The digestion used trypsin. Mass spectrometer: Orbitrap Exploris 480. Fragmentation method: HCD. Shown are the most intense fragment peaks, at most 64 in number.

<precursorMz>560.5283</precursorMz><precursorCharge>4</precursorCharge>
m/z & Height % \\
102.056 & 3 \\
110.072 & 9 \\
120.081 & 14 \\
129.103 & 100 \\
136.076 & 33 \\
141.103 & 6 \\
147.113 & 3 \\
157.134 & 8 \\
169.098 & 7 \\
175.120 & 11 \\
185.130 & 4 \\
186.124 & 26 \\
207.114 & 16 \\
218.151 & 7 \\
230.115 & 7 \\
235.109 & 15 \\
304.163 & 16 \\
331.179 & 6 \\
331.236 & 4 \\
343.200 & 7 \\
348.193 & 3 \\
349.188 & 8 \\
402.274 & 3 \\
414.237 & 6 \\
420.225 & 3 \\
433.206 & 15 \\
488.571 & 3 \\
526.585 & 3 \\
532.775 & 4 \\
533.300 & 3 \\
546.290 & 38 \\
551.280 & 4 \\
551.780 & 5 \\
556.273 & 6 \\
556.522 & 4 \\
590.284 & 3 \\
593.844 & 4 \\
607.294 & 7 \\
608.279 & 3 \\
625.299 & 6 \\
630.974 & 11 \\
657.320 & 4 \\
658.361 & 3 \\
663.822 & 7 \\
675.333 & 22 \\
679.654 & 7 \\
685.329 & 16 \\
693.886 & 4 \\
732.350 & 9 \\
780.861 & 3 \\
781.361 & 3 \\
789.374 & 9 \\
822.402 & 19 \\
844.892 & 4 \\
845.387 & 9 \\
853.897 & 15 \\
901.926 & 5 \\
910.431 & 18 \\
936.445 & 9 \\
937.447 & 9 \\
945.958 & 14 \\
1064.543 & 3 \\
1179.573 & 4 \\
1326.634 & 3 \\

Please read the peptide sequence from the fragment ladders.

Precursor (4+) at m/z 560.5283: neutral mass 2238.084 Da.

y ions, from the C-terminus, starting at water plus a proton (19.018):
y1 175.120: +156.102 = R
y2 304.163: +129.043 = E
y3 433.206: +129.043 = E
y4 546.290: +113.084 = L/I
y5 675.333: +129.043 = E
y6 822.402: +147.069 = F
y7 936.445: +114.043 = N
y8 1064.543: +128.098 = K
y9 1179.573: +115.030 = D
y10 1326.634: +147.061 = F
Between the last y ion and the whole peptide (MH+): 912.46 = a gap (residues unknown)

b series, N-terminal end first, starting from the mass of a proton (1.007):
b2 186.124: +185.117 = perhaps G + K (order unknown)
b3 349.188: +163.064 = Y
b4 420.225: +71.037 = A

Joining the ladders at b 420.225 and y 1326.634: 493.24 = a gap (residues unknown)

Sequence with mass gaps: {185.117}YA{493.24}FDKNFELEER. Mass does not tell L from I, so L stands for either.

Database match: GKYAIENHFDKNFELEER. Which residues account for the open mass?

GK accounts for the 185.117 gap (calc. 185.116).
IENH accounts for the 493.24 gap (calc. 493.228).
Whole peptide: calculated 2238.071 Da, measured 2238.084.

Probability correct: 99%
Peaks accounted for: {"175.120": "y1", "304.163": "y2", "433.206": "y3", "546.290": "y4", "675.333": "y5", "822.402": "y6", "936.445": "y7", "1064.543": "y8", "532.775": "y8^2", "1179.573": "y9", "590.284": "y9^2", "1326.634": "y10", "663.822": "y10^2", "732.350": "y11^2", "488.571": "y11^3", "789.374": "y12^2", "526.585": "y12^3", "853.897": "y13^2", "910.431": "y14^2", "607.294": "y14^3", "945.958": "y15^2", "630.974": "y15^3", "685.329": "y16^3", "186.124": "b2", "349.188": "b3", "420.225": "b4", "657.320": "y5-H2O", "780.861": "y12-NH3^2", "844.892": "y13-H2O^2", "845.387": "y13-NH3^2", "901.926": "y14-NH3^2", "937.447": "y15-NH3^2", "169.098": "b2-NH3", "331.179": "b3-H2O", "556.273": "precursor-NH3^4", "157.134": "internal AI-CO", "185.130": "internal AI", "207.114": "internal YA-CO", "235.109": "internal YA", "348.193": "internal YAI", "102.056": "immonium E", "110.072": "immonium H", "120.081": "immonium F", "136.076": "immonium Y", "556.522": "precursor-NH3^4 13C", "781.361": "y12-NH3^2 13C"}